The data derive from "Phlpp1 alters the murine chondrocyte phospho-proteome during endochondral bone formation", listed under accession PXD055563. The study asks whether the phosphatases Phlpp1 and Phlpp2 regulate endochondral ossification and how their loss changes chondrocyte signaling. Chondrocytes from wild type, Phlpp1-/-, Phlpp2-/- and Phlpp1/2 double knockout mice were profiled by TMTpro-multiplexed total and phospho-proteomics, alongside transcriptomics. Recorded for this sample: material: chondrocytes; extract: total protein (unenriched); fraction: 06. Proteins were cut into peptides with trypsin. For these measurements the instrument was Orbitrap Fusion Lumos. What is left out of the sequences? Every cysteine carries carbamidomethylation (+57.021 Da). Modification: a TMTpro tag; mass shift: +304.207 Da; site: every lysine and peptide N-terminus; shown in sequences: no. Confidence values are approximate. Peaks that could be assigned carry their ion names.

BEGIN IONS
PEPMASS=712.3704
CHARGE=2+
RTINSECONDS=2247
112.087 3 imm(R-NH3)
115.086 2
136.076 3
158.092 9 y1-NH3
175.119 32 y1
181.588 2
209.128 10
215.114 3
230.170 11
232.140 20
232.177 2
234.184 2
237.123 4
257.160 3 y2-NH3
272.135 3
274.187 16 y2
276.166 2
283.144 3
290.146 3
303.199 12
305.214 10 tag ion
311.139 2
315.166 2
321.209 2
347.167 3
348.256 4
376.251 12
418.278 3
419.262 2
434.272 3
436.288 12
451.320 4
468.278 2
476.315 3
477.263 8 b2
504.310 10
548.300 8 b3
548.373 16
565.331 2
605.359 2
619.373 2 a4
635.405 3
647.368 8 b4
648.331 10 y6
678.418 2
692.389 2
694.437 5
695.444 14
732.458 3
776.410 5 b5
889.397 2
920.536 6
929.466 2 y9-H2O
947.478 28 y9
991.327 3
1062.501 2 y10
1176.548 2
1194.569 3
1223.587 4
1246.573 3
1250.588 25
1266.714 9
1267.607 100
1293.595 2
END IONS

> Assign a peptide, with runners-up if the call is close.
GDAVETGSEVR (almost certain, 99%)

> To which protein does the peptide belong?
A-kinase anchoring protein 17A (Akap17a, A0AAA9WW07), residues 604 to 614.

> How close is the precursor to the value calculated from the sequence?
The deviation from the calculated m/z of 712.3710 is -0.9 ppm.

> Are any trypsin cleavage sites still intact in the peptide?
No missed cleavages.